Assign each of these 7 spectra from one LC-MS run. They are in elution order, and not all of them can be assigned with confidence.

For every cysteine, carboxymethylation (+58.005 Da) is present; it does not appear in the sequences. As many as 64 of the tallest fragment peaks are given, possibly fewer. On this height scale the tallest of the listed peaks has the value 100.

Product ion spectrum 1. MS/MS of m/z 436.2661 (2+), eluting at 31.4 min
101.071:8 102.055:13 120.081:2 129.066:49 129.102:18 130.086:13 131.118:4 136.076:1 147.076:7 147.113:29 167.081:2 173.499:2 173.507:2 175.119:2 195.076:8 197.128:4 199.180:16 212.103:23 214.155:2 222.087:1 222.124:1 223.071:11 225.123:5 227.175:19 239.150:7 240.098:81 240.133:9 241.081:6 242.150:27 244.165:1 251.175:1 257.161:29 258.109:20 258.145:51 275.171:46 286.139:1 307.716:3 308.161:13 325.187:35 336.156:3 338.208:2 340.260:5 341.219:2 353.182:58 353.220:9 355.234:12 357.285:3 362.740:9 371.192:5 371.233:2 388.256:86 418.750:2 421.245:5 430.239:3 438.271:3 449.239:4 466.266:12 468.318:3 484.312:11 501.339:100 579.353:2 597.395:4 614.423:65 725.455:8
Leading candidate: EQILLQK (prob. 99%)
Chemical formula: C39H70N10O12; Order not fixed by the main ion series: E1-Q2
Ion assignments:
101.071 imm. Q
102.055 a1
129.102 y1-H2O
130.086 y1-NH3
147.113 y1
199.180 internal-IL-CO
214.155 internal-QI-CO
227.175 internal-IL
240.098 b2-H2O
241.081 b2-NH3
242.150 internal-QI
251.175 y4(2+)
257.161 y2-H2O
258.109 b2
258.145 y2-NH3
275.171 y2
307.716 y5(2+)
340.260 internal-ILL
353.182 b3-H2O
355.234 internal-QIL
371.192 b3
371.233 y3-NH3
388.256 y3
466.266 b4-H2O
468.318 internal-QILL
484.312 y4-NH3
501.339 y4
579.353 b5-H2O
597.395 y5-NH3
614.423 y5
725.455 y6-NH3

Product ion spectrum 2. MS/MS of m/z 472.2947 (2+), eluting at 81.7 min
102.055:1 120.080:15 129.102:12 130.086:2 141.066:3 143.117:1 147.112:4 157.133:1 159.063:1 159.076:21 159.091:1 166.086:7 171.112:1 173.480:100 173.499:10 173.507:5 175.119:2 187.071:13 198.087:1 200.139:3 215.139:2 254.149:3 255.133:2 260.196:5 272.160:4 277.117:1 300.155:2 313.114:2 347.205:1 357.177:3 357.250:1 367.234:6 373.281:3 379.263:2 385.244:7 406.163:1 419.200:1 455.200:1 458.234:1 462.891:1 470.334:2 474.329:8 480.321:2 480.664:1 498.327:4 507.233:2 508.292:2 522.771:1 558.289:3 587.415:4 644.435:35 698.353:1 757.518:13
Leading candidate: DALGITLIK (prob. 99%)
Chemical formula: C43H78N10O13; Order not fixed by the main ion series: D1-A2
Ion assignments:
129.102 y1-H2O
130.086 y1-NH3
147.112 y1
159.076 a2
187.071 b2
260.196 y2
272.160 a3
300.155 b3
357.177 b4
373.281 y3
379.263 y7(2+)
385.244 internal-LGIT
474.329 y4
587.415 y5
644.435 y6
757.518 y7

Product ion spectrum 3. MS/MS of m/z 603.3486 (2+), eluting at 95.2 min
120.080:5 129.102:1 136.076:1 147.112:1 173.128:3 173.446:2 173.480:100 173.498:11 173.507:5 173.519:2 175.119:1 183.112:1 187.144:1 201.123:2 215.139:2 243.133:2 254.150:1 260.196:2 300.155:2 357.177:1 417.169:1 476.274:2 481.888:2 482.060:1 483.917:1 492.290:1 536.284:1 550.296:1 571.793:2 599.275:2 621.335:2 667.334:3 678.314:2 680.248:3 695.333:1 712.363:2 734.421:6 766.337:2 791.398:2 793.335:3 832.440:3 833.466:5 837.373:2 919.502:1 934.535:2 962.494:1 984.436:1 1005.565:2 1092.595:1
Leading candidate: LSATVIEAFVR (prob. 90%)
Chemical formula: C55H92N14O16; Order not fixed by the main ion series: T4-V5, A8-V10
Ion assignments:
120.080 imm. F
173.128 a2
175.119 y1
183.112 b2-H2O
201.123 b2
254.150 b3-H2O
492.290 y4
621.335 y5
734.421 y6
934.535 y8
1005.565 y9
1092.595 y10

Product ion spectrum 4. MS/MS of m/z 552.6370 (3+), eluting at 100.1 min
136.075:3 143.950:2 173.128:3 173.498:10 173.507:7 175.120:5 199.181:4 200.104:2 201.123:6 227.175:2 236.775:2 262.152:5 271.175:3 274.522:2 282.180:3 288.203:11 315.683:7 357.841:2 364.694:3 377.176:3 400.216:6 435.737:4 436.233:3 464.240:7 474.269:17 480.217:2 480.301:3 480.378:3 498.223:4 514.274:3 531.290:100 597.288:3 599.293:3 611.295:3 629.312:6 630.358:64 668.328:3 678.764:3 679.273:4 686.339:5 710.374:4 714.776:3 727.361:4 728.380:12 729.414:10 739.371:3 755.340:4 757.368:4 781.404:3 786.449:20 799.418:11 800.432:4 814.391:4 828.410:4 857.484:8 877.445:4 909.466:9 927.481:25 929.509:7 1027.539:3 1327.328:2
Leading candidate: LSVEEAVAAGVVGGELR (prob. 99%)
Chemical formula: C71H122N20O25; Order not fixed by the main ion series: L1-S2, V3-A6, G14-E15
Ion assignments:
173.128 a2
175.120 y1
200.104 internal-AAG
201.123 b2
271.175 y2-NH3
282.180 b3-H2O
288.203 y2
315.683 y6(2+)
400.216 y3-NH3
474.269 y4
531.290 y5
629.312 b6
630.358 y6
710.374 b7-H2O
728.380 b7
781.404 b8-H2O
786.449 y8
799.418 b8
857.484 y9
909.466 b10-H2O
927.481 b10

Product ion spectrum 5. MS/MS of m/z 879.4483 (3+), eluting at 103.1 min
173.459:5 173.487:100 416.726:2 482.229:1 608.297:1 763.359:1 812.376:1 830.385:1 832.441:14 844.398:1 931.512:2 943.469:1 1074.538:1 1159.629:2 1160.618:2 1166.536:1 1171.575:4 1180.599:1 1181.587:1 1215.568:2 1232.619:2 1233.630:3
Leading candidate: VQETGDTVISNAYVDLVPTSDTLAK (prob. 90%)
Chemical formula: C114H186N28O43; Order not fixed by the main ion series: V1-V8, S10-A12, Y13-V14, D15-L16, P18-K25
Ion assignments:
416.726 y8(2+)
812.376 b8-H2O
830.385 b8
832.441 y8
931.512 y9
943.469 b9
1159.629 y11
1215.568 b12

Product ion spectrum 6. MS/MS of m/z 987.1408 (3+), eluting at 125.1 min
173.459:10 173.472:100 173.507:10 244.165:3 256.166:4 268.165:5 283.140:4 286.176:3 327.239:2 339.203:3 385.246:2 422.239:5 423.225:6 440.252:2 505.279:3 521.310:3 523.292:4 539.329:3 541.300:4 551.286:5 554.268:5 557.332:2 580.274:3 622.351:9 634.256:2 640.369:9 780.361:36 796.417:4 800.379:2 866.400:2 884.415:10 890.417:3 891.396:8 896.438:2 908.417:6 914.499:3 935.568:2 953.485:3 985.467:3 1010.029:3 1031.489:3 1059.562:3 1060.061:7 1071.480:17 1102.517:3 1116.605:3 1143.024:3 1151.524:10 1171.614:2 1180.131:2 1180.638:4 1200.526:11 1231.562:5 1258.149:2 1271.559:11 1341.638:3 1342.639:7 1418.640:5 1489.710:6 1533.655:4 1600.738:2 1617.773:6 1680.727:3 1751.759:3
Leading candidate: VSVVATTPAGPVEAFDFAEYQPEMFEK (prob. 99%)
Chemical formula: C136H199N29O43S; Order not fixed by the main ion series: V1-V3, A5-T6, P8-E13, P22-E23, F25-K27
Ion assignments:
268.165 b3-H2O
286.176 b3
385.246 b4
422.239 internal-PAGPV
423.225 y3
539.329 b6-H2O
551.286 internal-PAGPVE
554.268 y4
557.332 b6
634.256 internal-PEMFE
640.369 b7-H2O
780.361 y6
890.417 y7-H2O
891.396 y7-NH3
908.417 y7
1071.480 y8
1143.024 y20-NH3(2+)
1151.524 y20(2+)
1200.526 y9
1271.559 y10
1418.640 y11
1533.655 y12
1680.727 y13
1751.759 y14

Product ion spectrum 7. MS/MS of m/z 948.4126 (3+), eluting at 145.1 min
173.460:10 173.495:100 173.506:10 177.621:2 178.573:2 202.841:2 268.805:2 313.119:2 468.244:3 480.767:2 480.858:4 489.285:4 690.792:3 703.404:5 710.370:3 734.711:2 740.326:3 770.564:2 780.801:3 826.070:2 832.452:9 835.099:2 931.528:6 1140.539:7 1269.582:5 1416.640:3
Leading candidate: FDENDVITCFANFESDEVELSYAK (prob. 60%)
Ion assignments:
468.244 y4
710.370 y6
1140.539 y10
1269.582 y11
1416.640 y12

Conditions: This one is from Sus scrofa. Vocal fold dECM made by NaCl lysis, nuclease and isopropanol washes, then cryomilling. Lysates run as a single stacking gel band, reduced with DTT, alkylated with iodoacetic acid, trypsin digested. Nano-LC C18 3 h gradient, Orbitrap Fusion, HCD top speed. Recorded for this sample: material: vocal fold; treatment: decellularized. Enzyme used for proteolysis: trypsin. Instrument of acquisition: Orbitrap Fusion.